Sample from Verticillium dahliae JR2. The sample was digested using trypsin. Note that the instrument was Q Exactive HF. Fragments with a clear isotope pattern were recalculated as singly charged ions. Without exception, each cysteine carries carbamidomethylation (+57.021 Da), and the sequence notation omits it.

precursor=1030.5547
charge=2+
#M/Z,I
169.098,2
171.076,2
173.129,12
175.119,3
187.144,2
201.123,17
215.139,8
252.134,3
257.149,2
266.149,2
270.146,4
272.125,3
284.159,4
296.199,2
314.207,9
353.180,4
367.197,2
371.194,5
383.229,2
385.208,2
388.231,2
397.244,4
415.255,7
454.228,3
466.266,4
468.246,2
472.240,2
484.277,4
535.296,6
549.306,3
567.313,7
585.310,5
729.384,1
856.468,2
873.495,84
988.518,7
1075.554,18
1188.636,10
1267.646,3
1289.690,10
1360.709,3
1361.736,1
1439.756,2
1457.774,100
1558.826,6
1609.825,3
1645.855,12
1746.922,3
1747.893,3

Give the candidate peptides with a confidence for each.
TVLTSTPATLSDPQIFNVR, very high, 99%

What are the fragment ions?
169.10 = internal-PA, 173.13 = a2, 175.12 = y1, 187.14 = internal-LT-CO, 201.12 = b2, 215.14 = internal-LT, 252.13 = internal-TPA-H2O, 270.15 = internal-TPA, 296.20 = b3-H2O, 314.21 = b3, 371.19 = internal-TPAT, 383.23 = internal-PATL, 388.23 = y3, 397.24 = b4-H2O, 415.26 = b4, 454.23 = internal-DPQI, 484.28 = b5-H2O, 535.30 = y4, 729.38 = y13²⁺, 856.47 = y7-NH3, 873.50 = y7, 988.52 = y8, 1075.55 = y9, 1188.64 = y10, 1289.69 = y11, 1360.71 = y12, 1439.76 = y13-H2O, 1457.77 = y13, 1558.83 = y14, 1645.86 = y15, 1746.92 = y16